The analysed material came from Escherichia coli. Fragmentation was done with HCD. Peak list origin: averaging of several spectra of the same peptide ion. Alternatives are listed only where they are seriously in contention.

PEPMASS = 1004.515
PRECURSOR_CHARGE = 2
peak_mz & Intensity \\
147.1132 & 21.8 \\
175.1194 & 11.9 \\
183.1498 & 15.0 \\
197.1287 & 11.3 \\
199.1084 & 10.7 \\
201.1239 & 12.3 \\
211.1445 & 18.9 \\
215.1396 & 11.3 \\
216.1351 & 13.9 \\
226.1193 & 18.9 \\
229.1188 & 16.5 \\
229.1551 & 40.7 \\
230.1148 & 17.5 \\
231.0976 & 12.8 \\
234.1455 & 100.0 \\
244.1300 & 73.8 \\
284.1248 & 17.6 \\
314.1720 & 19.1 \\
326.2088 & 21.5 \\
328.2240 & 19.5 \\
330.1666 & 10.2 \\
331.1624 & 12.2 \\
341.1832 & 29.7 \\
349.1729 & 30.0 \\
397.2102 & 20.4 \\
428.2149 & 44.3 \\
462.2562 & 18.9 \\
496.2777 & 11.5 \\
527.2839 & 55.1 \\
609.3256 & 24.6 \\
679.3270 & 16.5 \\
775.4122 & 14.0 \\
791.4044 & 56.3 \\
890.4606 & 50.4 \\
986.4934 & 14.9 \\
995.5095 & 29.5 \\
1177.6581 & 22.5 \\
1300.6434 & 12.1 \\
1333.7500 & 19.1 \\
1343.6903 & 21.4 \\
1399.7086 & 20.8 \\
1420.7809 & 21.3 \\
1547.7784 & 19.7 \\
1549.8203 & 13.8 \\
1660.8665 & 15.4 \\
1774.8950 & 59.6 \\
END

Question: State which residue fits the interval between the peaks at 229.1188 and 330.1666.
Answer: Gap of 101.0478 observed, consistent with residue mass 101.0477 for threonine (T).

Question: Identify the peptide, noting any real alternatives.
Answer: LDTEESGVALREVFLDSK [0.99]

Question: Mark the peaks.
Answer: 234.1455 [y2], 244.1300 [int. SGV], 1774.8950 [b16], 890.4606 [y16(2+)], 349.1729 [y3], 995.5095 [prec-18(2+)], 609.3256 [y5], 1177.6581 [y10], 147.1132 [y1], 1420.7809 [y13], 1399.7086 [b13], 1333.7500 [y12], 462.2562 [y4], 226.1193 [int. SGV-18], 229.1188 [b2], 1660.8665 [y15-18], 775.4122 [y14(2+)], 216.1351 [y2-18], 1549.8203 [y14], 231.0976 [int. TE], 201.1239 [a2], 331.1624 [y3-18], 1300.6434 [b12], 330.1666 [b3]

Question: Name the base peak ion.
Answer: Peak m/z 234.1455 -> y2: the last 2 residues (SK), charge 1+.

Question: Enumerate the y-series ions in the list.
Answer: y1, y2, y3, y4, y5, y10, y12, y13, y14 and y16.

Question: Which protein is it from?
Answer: RNA polymerase-associated protein RapA (rapA, P60240), residues 88 to 105.